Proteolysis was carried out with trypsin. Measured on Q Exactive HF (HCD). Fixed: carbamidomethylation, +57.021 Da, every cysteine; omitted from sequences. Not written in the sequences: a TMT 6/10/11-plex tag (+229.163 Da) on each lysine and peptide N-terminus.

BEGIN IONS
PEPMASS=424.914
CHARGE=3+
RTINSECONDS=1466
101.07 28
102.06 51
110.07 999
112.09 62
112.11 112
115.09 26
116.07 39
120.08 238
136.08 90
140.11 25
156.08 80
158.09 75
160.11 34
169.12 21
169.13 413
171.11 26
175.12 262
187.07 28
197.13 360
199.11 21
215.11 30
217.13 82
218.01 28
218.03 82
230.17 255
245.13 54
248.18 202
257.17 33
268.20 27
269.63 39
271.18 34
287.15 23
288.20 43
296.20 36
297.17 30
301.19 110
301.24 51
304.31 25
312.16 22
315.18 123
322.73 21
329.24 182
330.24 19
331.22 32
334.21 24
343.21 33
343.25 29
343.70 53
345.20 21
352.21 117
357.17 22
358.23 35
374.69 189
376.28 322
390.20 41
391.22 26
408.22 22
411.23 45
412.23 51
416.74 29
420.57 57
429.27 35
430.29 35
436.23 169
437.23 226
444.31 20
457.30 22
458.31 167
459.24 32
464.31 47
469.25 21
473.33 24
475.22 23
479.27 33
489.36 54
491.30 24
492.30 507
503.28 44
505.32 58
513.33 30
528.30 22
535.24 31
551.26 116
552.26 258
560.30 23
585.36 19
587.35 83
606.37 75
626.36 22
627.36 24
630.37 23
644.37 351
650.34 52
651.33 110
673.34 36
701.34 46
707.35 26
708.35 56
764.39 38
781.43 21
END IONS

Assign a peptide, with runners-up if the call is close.
- VYHGEGILR (confidence 99%)

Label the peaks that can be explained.
102.06 imm E
110.07 imm H
112.09 imm R-NH3
136.08 imm Y
158.09 y1-NH3
175.12 y1
230.17 whole tag
271.18 y2-NH3
288.20 y2
301.24 a1
315.18 b3++
329.24 b1
343.70 b4++
357.17 internal GEGI
391.22 y7++
408.22 b5++
458.31 y4
464.31 a2
492.30 b2
587.35 y5
626.36 y6-H2O
644.37 y6
781.43 y7

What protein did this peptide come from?
Chondroitin sulfate proteoglycan 4B (Cspg4b, D4AE71), residues 227 to 235.

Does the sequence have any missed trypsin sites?
Zero.

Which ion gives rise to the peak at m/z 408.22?
What appears at m/z 408.22 is b5++, namely the first 5 residues (VYHGE), charge 2+.

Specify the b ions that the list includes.
b1, b2, b3, b4 and b5.